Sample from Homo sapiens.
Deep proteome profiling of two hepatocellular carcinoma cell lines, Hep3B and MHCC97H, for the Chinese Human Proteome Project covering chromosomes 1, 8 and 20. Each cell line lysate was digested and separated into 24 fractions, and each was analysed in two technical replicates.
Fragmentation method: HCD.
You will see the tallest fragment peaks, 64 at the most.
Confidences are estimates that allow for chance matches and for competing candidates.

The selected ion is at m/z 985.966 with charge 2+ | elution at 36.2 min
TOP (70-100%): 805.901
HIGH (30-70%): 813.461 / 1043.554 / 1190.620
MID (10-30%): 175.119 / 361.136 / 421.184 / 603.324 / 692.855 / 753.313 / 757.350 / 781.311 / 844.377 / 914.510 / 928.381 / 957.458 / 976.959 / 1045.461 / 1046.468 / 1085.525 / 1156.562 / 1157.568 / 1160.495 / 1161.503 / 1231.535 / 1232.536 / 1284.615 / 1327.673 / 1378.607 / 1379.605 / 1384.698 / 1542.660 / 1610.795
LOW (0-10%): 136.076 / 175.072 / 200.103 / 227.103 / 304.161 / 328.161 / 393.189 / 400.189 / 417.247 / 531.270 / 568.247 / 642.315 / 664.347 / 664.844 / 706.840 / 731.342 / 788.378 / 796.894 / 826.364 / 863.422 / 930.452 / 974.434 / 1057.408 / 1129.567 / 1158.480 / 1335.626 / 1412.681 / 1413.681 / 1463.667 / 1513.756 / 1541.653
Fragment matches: {"y1 +R": 175.12, "y2 +E": 304.16, "y3 +I": 417.25, "y4 +W": 603.32, "y6 +PI": 813.46, "y7 +T": 914.51, "y8 +E": 1043.55, "y9 +F": 1190.62, "y10 +H": 1327.67, "y10^2": 664.35, "y11 +G": 1384.70, "y11^2": 692.86, "y12 +E": 1513.76, "y13 +P": 1610.80, "y13^2": 805.90, "y14^2 +D": 863.42, "b2 +SS": 175.07, "b4 +AD": 361.14, "b8": 781.31, "b9 +F": 928.38, "b11 +ET": 1158.48, "y13-H2O^2": 796.89, "a8": 753.31, "precursor-H2O^2": 976.96, "int. PE": 227.10, "int. PEGH": 421.18, "int. PEGHF": 568.25, "y10^2 isotope": 664.84}
Proposed sequence: SSADPEGHFETPIWIER
Confidence: firm, 99%
Other candidates: -
Modified residues: none; Chemical formula: C88H127N23O29; Calculated monoisotopic mass: 1969.9170 Da; Explained intensity: 57%; Cleavages seen: 14 of 16; From protein: Neutral alpha-glucosidase AB (GANAB, Q14697); Location: 875-891; Neutral mass: 1969.917 Da; Residues whose order the peaks leave open: P12-I13